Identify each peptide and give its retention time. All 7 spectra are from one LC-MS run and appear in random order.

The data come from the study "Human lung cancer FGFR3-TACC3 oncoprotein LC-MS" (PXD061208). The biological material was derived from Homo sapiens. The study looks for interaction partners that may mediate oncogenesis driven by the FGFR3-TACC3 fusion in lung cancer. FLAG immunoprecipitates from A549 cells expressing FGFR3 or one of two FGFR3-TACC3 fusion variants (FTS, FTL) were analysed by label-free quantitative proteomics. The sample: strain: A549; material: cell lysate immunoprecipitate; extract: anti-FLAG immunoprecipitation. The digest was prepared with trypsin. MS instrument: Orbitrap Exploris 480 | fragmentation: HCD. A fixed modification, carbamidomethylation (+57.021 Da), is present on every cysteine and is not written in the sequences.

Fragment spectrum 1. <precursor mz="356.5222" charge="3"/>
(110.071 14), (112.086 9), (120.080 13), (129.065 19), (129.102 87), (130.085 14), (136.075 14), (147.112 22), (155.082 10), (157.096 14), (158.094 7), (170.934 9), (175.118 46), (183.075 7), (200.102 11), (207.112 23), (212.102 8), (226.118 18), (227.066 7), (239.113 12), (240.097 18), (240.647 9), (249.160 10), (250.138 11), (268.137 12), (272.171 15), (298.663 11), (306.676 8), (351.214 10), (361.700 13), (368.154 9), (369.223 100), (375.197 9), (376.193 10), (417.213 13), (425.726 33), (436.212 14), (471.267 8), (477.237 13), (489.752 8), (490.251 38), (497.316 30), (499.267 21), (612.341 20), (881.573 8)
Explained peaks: y1 at 175.12, y2 at 272.17, y3 at 369.22, y4 at 497.32, y4++ at 249.16, y5 at 612.34, y5++ at 306.68, b2 at 200.10, y1-NH3 at 158.09, y3-H2O at 351.21, y4-NH3++ at 240.65, y6-H2O++ at 361.70, y7-H2O++ at 425.73, y8-H2O++ at 489.75, y8-NH3++ at 490.25, b2-NH3 at 183.08, imm R-NH3 at 112.09
Interpretation: AQQQDKPPR
Est. probability: 99%
Elution time: 0.7 minutes

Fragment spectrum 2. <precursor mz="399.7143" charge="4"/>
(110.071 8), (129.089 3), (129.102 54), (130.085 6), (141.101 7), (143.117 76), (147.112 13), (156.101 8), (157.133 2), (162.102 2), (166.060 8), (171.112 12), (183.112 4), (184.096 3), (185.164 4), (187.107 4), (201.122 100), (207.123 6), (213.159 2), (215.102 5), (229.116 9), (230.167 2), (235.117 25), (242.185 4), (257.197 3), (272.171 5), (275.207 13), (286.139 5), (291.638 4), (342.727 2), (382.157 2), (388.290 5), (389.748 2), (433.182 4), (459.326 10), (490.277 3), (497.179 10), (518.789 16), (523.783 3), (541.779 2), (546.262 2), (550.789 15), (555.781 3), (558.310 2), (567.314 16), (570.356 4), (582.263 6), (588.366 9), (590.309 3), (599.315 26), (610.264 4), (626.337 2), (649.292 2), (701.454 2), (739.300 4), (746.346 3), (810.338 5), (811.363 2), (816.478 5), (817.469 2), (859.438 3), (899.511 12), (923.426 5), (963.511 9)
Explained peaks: y1 at 147.11, y2 at 275.21, y3 at 388.29, y4 at 459.33, y4++ at 230.17, y5 at 588.37, y6 at 701.45, y7 at 816.48, y8 at 963.51, y9++ at 550.79, y10++ at 599.32, b2 at 171.11, b3 at 286.14, y1-H2O at 129.10, y1-NH3 at 130.09, y2-H2O at 257.20, y5-H2O at 570.36, y8-CH4SO at 899.51, y9-CH4SO++ at 518.79, y9-H2O++ at 541.78, y10-CH4SO++ at 567.31, y10-H2O++ at 590.31, a2 at 143.12, internal PHM[Oxidation]D at 497.18, internal PHM[Oxidation]DI at 610.26, internal PHM[Oxidation]DIE at 739.30, imm H at 110.07
Interpretation: AVDIPHM[Oxidation]DIEALKK
Est. probability: 99%
Elution time: 31.4 minutes

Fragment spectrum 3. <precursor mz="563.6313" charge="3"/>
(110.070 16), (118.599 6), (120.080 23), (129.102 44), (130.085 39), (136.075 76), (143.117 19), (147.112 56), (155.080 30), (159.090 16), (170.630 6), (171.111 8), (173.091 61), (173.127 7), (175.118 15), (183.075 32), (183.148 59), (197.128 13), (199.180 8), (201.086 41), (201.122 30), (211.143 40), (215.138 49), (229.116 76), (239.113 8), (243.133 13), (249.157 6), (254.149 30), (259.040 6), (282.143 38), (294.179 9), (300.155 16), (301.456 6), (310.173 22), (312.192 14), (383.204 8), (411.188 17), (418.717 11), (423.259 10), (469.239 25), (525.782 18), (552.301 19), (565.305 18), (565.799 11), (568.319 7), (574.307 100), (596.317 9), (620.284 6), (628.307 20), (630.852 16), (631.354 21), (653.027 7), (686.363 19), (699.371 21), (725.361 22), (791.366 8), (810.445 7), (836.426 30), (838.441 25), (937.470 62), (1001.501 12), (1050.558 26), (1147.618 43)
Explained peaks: y1 at 147.11, y2 at 310.17, y3 at 423.26, y4 at 552.30, y5 at 699.37, y6 at 836.43, y6++ at 418.72, y7 at 937.47, y7++ at 469.24, y8 at 1050.56, y8++ at 525.78, y9 at 1147.62, y9++ at 574.31, y10++ at 630.85, b2 at 201.09, b3 at 300.16, y1-H2O at 129.10, y1-NH3 at 130.09, y9-H2O++ at 565.31, y9-NH3++ at 565.80, y11-H2O++ at 686.36, b2-H2O at 183.08, b3-H2O at 282.14, b4-H2O at 411.19, a2 at 173.09, internal AV-CO at 143.12, internal AV at 171.11, internal LP-CO at 183.15, internal LT-H2O at 197.13, internal VE-CO at 201.12, internal LP at 211.14, internal LT at 215.14, internal VE at 229.12, internal TH at 239.11, internal EL at 243.13, internal PLT-H2O at 294.18, internal PLT at 312.19, internal PLTHF at 596.32, internal PLTHFE at 725.36, imm H at 110.07, imm F at 120.08, imm Y at 136.08, y10++ isotope at 631.35
Interpretation: EAVELPLTHFELYK
Est. probability: 99%
Elution time: 49.3 minutes

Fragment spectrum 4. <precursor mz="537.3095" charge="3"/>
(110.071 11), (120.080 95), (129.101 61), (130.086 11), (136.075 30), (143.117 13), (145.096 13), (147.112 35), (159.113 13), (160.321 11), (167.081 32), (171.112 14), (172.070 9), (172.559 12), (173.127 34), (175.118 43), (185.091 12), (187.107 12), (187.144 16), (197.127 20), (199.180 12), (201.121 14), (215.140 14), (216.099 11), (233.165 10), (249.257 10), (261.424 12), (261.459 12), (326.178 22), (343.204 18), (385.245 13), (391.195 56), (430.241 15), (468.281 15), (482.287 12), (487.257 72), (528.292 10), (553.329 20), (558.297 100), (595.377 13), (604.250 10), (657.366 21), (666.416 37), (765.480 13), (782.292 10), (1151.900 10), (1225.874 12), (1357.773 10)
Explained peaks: y1 at 175.12, y3 at 343.20, y4 at 430.24, y5 at 487.26, y6 at 558.30, y7 at 657.37, b5 at 482.29, b6 at 595.38, b7 at 666.42, b8 at 765.48, y3-NH3 at 326.18, internal AGS at 216.10, internal AVTL at 385.25, internal PAVTLA at 553.33
Interpretation: IPAVTLAVTSVAGSPAR
Est. probability: 99%
Elution time: 45.8 minutes

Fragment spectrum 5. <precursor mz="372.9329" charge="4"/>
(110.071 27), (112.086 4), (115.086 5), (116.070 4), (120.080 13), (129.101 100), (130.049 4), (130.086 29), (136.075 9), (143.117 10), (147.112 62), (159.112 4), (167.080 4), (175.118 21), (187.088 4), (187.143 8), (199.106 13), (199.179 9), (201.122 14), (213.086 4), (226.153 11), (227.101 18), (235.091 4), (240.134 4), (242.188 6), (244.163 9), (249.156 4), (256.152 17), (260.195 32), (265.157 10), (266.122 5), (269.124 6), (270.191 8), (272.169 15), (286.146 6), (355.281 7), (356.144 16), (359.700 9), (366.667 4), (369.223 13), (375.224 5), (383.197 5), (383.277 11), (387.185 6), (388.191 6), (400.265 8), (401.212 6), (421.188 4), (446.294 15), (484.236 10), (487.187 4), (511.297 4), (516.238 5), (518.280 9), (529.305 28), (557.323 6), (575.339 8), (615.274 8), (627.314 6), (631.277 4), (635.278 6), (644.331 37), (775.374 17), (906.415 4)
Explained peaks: y1 at 147.11, y2 at 244.16, y3 at 400.27, y4 at 529.31, y4++ at 265.16, y5 at 644.33, y6 at 775.37, y6++ at 388.19, y7 at 906.42, y10++ at 631.28, y10+++ at 421.19, y1-H2O at 129.10, y1-NH3 at 130.09, y2-H2O at 226.15, y4-H2O at 511.30, y4-H2O++ at 256.15, y5-NH3 at 627.31, internal PEE at 356.14, internal KPEE at 484.24, internal PEEM at 487.19, imm R-NH3 at 112.09
Interpretation: VKPEEMMDERPK
Est. probability: 99%
Elution time: 23.5 minutes

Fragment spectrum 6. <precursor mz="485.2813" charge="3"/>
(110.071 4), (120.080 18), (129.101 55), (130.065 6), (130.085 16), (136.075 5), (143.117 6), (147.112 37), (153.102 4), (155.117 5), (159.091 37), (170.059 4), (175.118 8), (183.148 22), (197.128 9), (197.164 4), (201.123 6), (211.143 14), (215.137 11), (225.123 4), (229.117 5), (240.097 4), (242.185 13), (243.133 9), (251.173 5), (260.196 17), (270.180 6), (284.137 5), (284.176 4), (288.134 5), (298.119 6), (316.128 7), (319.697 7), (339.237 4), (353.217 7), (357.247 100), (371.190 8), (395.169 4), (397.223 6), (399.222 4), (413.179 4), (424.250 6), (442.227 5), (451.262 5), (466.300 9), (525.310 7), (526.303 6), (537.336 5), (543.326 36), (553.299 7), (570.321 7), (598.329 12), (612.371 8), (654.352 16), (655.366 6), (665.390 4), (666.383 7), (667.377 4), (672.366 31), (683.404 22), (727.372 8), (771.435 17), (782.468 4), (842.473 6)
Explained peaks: y1 at 147.11, y2 at 260.20, y3 at 357.25, y4 at 543.33, y5 at 672.37, y6 at 771.44, y7 at 842.47, b2 at 242.19, b5 at 612.37, b6 at 683.40, b7 at 782.47, y1-H2O at 129.10, y1-NH3 at 130.09, y3-H2O at 339.24, y4-NH3 at 526.30, y5-H2O at 654.35, b4-H2O at 466.30, b6-H2O at 665.39, b6-NH3 at 666.38, internal PL-CO at 183.15, internal VE-CO at 201.12, internal PL at 211.14, internal LE-CO at 215.14, internal LE-H2O at 225.12, internal VE at 229.12, internal LE at 243.13, internal WP at 284.14, internal EW-CO at 288.13, internal EW-H2O at 298.12, internal EW at 316.13, internal LEQ at 371.19, internal EWP-H2O at 395.17, internal WPL at 397.22, internal EWP at 413.18, internal LEQA at 442.23, imm W at 159.09
Interpretation: LKLEQAVEWPLK
Est. probability: 99%
Elution time: 44.5 minutes

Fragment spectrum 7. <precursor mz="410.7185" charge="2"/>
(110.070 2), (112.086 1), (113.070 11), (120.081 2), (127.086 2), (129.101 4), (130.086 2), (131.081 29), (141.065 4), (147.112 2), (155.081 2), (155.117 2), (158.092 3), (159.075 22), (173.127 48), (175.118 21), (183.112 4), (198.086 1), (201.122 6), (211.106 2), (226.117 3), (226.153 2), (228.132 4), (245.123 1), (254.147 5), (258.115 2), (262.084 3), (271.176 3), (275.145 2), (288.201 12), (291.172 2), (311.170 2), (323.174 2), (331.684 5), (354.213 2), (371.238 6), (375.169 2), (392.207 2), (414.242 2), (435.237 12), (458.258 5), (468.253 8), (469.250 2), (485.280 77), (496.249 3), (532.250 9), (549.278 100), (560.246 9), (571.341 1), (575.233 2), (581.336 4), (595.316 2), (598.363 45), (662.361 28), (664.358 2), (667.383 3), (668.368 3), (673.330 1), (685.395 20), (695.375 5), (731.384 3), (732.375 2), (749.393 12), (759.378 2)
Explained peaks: y1 at 175.12, y2 at 288.20, y3 at 435.24, y4 at 549.28, y4++ at 275.15, y5 at 662.36, y5++ at 331.68, y6 at 749.39, b2 at 159.08, y1-NH3 at 158.09, y2-NH3 at 271.18, y3-CH4SO at 371.24, y4-CH4SO at 485.28, y4-NH3 at 532.25, y5-CH4SO at 598.36, y5-NH3++ at 323.17, y6-CH4SO at 685.40, y6-H2O at 731.38, b2-H2O at 141.07, b3-H2O at 254.15, a2 at 131.08, internal SI-CO at 173.13, internal SI-H2O at 183.11, internal SI at 201.12, internal IN at 228.13, internal NM[Oxidation] at 262.08, internal INM[Oxidation] at 375.17, imm R-NH3 at 112.09
Interpretation: ASINM[Oxidation]LR
Est. probability: 99%
Elution time: 21.9 minutes